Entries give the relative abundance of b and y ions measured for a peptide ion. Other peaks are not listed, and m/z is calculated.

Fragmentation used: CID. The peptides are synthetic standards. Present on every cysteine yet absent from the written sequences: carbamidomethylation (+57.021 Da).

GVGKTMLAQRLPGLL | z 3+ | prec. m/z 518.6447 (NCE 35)
  157.097,4 = b2
  214.119,1 = b3
  222.134,1 = b5(2+)
  245.186,8 = y2
  302.207,3 = y3
  334.726,1 = y6(2+)
  342.214,4 = b4
  344.197,5 = b7(2+)
  379.715,19 = b8(2+)
  399.260,152 = y4
  434.274,27 = y8(2+)
  443.744,15 = b9(2+)
  490.816,36 = y9(2+)
  512.344,13 = y5
  556.336,2 = y10(2+)
  574.302,13 = b6
  578.337,353 = b11(2+)
  626.863,24 = b12(2+)
  655.374,97 = b13(2+)
  668.445,25 = y6
  670.908,13 = y12(2+)
  687.386,18 = b7
  699.419,72 = y13(2+)
  711.916,999 = b14(2+)
  748.953,1 = y14(2+)
  758.423,24 = b8
  796.504,27 = y7
  867.541,6 = y8
  886.482,1 = b9
  980.625,1 = y9
  1042.583,1 = b10
  1155.667,1 = b11

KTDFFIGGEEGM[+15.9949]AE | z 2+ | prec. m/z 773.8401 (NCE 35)
  219.098,8 = y2
  230.150,8 = b2
  345.177,33 = b3
  366.133,36 = y3
  405.213,27 = b7(2+)
  423.154,50 = y4
  492.245,100 = b4
  498.245,40 = b9(2+)
  552.197,81 = y5
  591.277,81 = b11(2+)
  639.314,311 = b5
  664.795,119 = b12(2+)
  681.240,60 = y6
  700.314,754 = b13(2+)
  738.261,193 = y7
  752.398,999 = b6
  795.283,694 = y8
  809.419,149 = b7
  866.441,58 = b8
  908.367,337 = y9
  995.483,216 = b9
  1055.435,165 = y10
  1124.526,162 = b10
  1181.547,78 = b11
  1202.503,59 = y11
  1317.530,20 = y12
  1328.583,168 = b12
  1399.620,21 = b13
  1418.578,11 = y13

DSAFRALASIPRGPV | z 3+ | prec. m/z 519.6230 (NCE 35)
  203.066,7 = b2
  215.139,8 = y2
  263.161,51 = y5(2+)
  272.160,6 = y3
  274.103,3 = b3
  289.140,1 = b5(2+)
  319.703,7 = y6(2+)
  363.219,15 = y7(2+)
  381.201,27 = b7(2+)
  398.737,13 = y8(2+)
  416.719,82 = b8(2+)
  421.172,4 = b4
  428.262,8 = y4
  455.279,3 = y9(2+)
  460.235,109 = b9(2+)
  525.314,999 = y5
  565.304,4 = b11(2+)
  568.849,6 = y11(2+)
  577.273,10 = b5
  638.398,17 = y6
  642.383,32 = y12(2+)
  643.354,13 = b12(2+)
  648.310,10 = b6
  671.865,18 = b13(2+)
  677.901,57 = y13(2+)
  720.391,3 = b14(2+)
  721.417,2 = y14(2+)
  725.430,43 = y7
  761.394,23 = b7
  796.468,22 = y8
  832.431,31 = b8
  909.552,1 = y9
  919.463,77 = b9
  1032.547,21 = b10

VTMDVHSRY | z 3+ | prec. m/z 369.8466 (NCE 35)
  182.081,79 = y1
  201.123,117 = b2
  213.111,8 = y3(2+)
  281.640,24 = y4(2+)
  331.174,398 = y5(2+)
  338.182,13 = y2
  342.163,48 = b6(2+)
  388.688,56 = y6(2+)
  425.214,37 = y3
  447.191,96 = b4
  454.208,999 = y7(2+)
  463.729,176 = b8(2+)
  504.732,819 = y8(2+)
  546.259,2 = b5
  562.273,15 = y4
  661.342,8 = y5
  683.318,1 = b6
  770.350,1 = b7
  776.369,8 = y6

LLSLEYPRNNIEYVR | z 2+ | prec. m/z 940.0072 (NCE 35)
  274.187,11 = y2
  314.207,30 = b3
  427.292,8 = b4
  437.251,308 = y3
  454.235,7 = y7(2+)
  486.779,5 = b8(2+)
  532.286,17 = y8(2+)
  556.334,28 = b5
  566.293,65 = y4
  580.812,141 = y9(2+)
  600.822,15 = b10(2+)
  657.364,17 = b11(2+)
  662.344,999 = y10(2+)
  679.377,61 = y5
  719.397,27 = b6
  721.886,22 = b12(2+)
  726.865,33 = y11(2+)
  783.407,61 = y12(2+)
  793.420,94 = y6
  803.417,22 = b13(2+)
  816.450,2 = b7
  826.923,119 = y13(2+)
  852.951,15 = b14(2+)
  883.465,46 = y14(2+)
  907.463,196 = y7
  972.551,72 = b8
  1063.564,3 = y8
  1086.594,53 = b9
  1160.617,47 = y9
  1200.637,72 = b10
  1313.721,65 = b11
  1323.680,15 = y10
  1442.764,401 = b12
  1452.723,6 = y11
  1565.807,1 = y12
  1605.827,71 = b13
  1652.839,2 = y13
  1704.896,177 = b14

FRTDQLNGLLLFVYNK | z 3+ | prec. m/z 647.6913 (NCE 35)
  203.116,1 = b3(2+)
  260.629,4 = b4(2+)
  261.156,81 = y2
  262.147,15 = y4(2+)
  304.177,12 = b2
  324.659,4 = b5(2+)
  335.682,13 = y5(2+)
  381.201,28 = b6(2+)
  392.224,34 = y6(2+)
  405.224,11 = b3
  424.219,280 = y3
  438.222,38 = b7(2+)
  448.766,129 = y7(2+)
  466.733,67 = b8(2+)
  505.308,72 = y8(2+)
  520.251,42 = b4
  523.275,593 = b9(2+)
  523.287,593 = y4
  579.817,656 = b10(2+)
  636.359,999 = b11(2+)
  670.356,798 = y5
  709.893,302 = b12(2+)
  711.411,70 = y12(2+)
  759.427,415 = b13(2+)
  761.394,39 = b6
  768.925,20 = y13(2+)
  783.440,659 = y6
  819.448,20 = y14(2+)
  840.959,256 = b14(2+)
  875.437,32 = b7
  896.524,390 = y7
  897.499,256 = y15(2+)
  897.981,256 = b15(2+)
  932.458,31 = b8
  1009.608,19 = y8
  1045.542,71 = b9
  1066.630,33 = y9
  1158.627,34 = b10
  1180.672,11 = y10
  1271.711,3 = b11
  1418.779,2 = b12

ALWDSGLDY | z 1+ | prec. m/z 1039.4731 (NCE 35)
  297.108,5 = y2
  371.208,21 = b3
  410.192,10 = y3
  467.214,8 = y4
  486.235,95 = b4
  554.246,120 = y5
  573.267,127 = b5
  630.288,188 = b6
  669.273,134 = y6
  743.372,876 = b7
  855.352,470 = y7
  858.399,999 = b8
  968.436,9 = y8

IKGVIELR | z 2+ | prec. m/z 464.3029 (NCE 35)
  175.119,11 = y1
  242.186,160 = b2
  256.184,1 = b5(2+)
  288.203,39 = y2
  299.208,10 = b3
  315.203,1 = y5(2+)
  377.247,1 = b7(2+)
  398.276,50 = b4
  407.761,299 = y7(2+)
  417.246,42 = y3
  511.360,24 = b5
  530.330,191 = y4
  629.398,41 = y5
  640.403,25 = b6
  686.420,999 = y6
  753.487,10 = b7
  814.515,14 = y7

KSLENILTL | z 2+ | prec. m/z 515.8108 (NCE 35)
  216.134,10 = b2
  233.150,543 = y2
  329.218,25 = b3
  343.198,43 = b6(2+)
  346.234,131 = y3
  399.740,66 = b7(2+)
  450.263,512 = b8(2+)
  458.261,80 = b4
  459.318,77 = y4
  572.304,44 = b5
  573.361,44 = y5
  685.388,270 = b6
  702.403,20 = y6
  798.472,999 = b7
  815.487,7 = y7
  899.520,507 = b8
  902.519,1 = y8

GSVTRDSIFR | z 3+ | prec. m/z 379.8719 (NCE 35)
  145.061,176 = b2
  161.597,4 = y2(2+)
  175.119,9 = y1
  218.139,23 = y3(2+)
  244.129,43 = b3
  251.143,46 = b5(2+)
  261.655,15 = y4(2+)
  308.656,41 = b6(2+)
  319.169,10 = y5(2+)
  322.187,252 = y2
  345.177,29 = b4
  352.172,96 = b7(2+)
  397.219,120 = y6(2+)
  408.714,99 = b8(2+)
  435.271,93 = y3
  447.743,788 = y7(2+)
  497.277,999 = y8(2+)
  501.278,15 = b5
  522.303,40 = y4
  540.793,6 = y9(2+)
  616.305,15 = b6
  637.330,34 = y5
  703.337,17 = b7
  793.432,1 = y6
  816.421,1 = b8
  894.479,1 = y7

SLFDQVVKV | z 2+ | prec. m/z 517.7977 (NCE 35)
  201.123,242 = b2
  246.181,543 = y2
  286.692,2 = y5(2+)
  345.250,99 = y3
  348.192,83 = b3
  417.740,268 = y7(2+)
  444.318,51 = y4
  459.258,487 = b8(2+)
  463.219,42 = b4
  474.282,21 = y8(2+)
  572.377,36 = y5
  591.277,56 = b5
  687.404,196 = y6
  690.346,130 = b6
  789.414,999 = b7
  834.472,763 = y7
  917.509,253 = b8
  947.556,1 = y8